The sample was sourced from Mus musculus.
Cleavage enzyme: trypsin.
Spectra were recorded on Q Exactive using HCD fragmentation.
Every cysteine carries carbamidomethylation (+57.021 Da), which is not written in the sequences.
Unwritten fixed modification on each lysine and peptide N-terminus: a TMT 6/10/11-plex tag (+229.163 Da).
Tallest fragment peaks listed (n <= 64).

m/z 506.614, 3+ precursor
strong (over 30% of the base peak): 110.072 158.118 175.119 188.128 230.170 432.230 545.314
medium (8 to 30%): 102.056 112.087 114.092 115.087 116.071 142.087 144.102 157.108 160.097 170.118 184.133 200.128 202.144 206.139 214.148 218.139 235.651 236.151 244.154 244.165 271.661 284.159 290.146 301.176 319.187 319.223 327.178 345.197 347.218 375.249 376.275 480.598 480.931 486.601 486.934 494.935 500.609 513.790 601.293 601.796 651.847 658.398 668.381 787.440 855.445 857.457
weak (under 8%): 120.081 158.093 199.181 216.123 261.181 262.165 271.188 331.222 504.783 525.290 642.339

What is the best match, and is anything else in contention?
SDLLEEDRRR
P(correct): 99%
Other candidates: -

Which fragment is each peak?
m/z 102.056: E immonium
m/z 112.087: R-NH3 immonium
m/z 157.108: y(1)-H2O
m/z 158.093: y(1)-NH3
m/z 175.119: y(1)
m/z 230.170: whole tag
m/z 235.651: y(3)-NH3(2+)
m/z 244.165: y(3)(2+)
m/z 331.222: y(2)
m/z 432.230: b(2)
m/z 500.609: precursor-H2O(3+)
m/z 545.314: b(3)
m/z 658.398: b(4)
m/z 787.440: b(5)